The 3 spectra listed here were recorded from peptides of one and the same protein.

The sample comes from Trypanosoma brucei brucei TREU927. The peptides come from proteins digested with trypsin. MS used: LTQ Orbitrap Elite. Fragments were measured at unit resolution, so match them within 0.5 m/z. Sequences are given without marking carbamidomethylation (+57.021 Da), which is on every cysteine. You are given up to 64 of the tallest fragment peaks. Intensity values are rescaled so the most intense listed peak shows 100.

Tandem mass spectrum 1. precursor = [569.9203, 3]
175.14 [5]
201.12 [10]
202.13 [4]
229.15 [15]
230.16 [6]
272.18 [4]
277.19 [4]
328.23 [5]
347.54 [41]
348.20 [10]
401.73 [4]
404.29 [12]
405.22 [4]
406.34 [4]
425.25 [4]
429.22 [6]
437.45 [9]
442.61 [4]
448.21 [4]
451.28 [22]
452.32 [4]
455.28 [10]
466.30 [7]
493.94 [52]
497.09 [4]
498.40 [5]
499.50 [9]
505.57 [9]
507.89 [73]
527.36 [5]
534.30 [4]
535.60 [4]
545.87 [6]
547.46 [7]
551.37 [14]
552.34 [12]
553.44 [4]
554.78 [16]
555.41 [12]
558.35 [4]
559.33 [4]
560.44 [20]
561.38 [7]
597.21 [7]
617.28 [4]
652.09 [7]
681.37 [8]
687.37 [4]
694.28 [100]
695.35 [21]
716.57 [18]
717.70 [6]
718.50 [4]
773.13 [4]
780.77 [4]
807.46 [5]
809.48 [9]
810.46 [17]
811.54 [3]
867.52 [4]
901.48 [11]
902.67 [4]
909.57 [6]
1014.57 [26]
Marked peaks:
y1	175.14
y3	466.30
y4	597.21
y5	694.28
y5++	347.54
y6	807.46
y6++	404.29
y10++	652.09
y11++	716.57
b2	277.19
b3	406.34
b6++	401.73
b7	901.48
b7++	451.28
b8	1014.57
b8++	507.89
b11++	687.37
y3-H2O	448.21
y5 M+1	695.35
b7 M+1	902.67
Candidate: FEEMHQVLPMMCR (99%)

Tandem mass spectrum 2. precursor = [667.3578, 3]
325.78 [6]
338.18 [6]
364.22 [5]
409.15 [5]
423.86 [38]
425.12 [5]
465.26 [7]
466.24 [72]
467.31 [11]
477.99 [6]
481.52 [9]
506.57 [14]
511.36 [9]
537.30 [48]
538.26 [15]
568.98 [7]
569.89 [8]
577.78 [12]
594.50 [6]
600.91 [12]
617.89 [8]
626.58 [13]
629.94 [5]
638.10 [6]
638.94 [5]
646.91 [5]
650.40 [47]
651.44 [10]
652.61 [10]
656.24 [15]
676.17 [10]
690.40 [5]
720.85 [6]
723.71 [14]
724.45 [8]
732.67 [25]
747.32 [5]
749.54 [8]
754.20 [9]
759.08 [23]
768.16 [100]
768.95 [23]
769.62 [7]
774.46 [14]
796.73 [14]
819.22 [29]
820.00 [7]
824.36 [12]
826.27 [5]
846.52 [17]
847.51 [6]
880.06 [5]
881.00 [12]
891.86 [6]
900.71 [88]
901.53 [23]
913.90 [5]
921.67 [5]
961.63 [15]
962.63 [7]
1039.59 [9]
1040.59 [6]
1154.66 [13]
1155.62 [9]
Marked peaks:
y3	409.15
y4	466.24
y5	537.30
y6	650.40
y6++	325.78
y7	749.54
y8	846.52
y8++	423.86
y9	961.63
y9++	481.52
y12++	656.24
y15++	819.22
y16++	900.71
y16+++	600.91
b3	364.22
b4	465.26
b6	690.40
b9	1039.59
b10	1154.66
b10++	577.78
b11++	626.58
b12++	676.17
b13++	732.67
b14++	768.16
b15++	796.73
y12-H2O++	646.91
b9-H2O++	511.36
b14-H2O++	759.08
y4 M+1	467.31
y5 M+1	538.26
y6 M+1	651.44
y8 M+1	847.51
y9 M+1	962.63
b9 M+1	1040.59
b10 M+1	1155.62
Candidate: SLYTPQHLVDPVIAGFSR (99%)

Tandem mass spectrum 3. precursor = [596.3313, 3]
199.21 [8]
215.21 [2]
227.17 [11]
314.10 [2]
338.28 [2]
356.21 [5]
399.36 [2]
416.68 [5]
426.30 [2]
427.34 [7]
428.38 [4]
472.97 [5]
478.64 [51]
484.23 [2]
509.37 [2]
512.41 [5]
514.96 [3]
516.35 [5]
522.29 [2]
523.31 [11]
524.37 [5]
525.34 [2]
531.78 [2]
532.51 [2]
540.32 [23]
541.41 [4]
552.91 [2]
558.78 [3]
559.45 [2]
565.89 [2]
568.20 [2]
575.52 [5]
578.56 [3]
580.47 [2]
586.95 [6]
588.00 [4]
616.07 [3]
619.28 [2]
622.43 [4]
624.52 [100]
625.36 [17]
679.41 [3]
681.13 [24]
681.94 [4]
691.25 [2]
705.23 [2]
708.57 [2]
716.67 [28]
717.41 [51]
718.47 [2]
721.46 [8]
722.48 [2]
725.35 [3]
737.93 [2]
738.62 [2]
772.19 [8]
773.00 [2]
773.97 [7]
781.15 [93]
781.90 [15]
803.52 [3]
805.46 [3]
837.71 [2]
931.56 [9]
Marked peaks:
y5	523.31
y6	622.43
y7	721.46
y12++	624.52
y13++	681.13
y14++	716.67
y15++	781.15
b2	227.17
b3	356.21
b4	427.34
b5	540.32
y15-H2O++	772.19
b5-H2O	522.29
a2	199.21
y5 M+1	524.37
b5 M+1	541.41
y7 M+1	722.48
Candidate: LLEALPDNTVVVPGHGR (99%)

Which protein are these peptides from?
Metallo-beta-lactamase domain-containing protein (Tb08.26A17.700, Q57XC4).

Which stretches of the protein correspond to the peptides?
FEEMHQVLPMMCR (185-197), SLYTPQHLVDPVIAGFSR (198-215), LLEALPDNTVVVPGHGR (300-316).

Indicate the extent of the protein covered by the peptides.
14% (48 of 353 residues).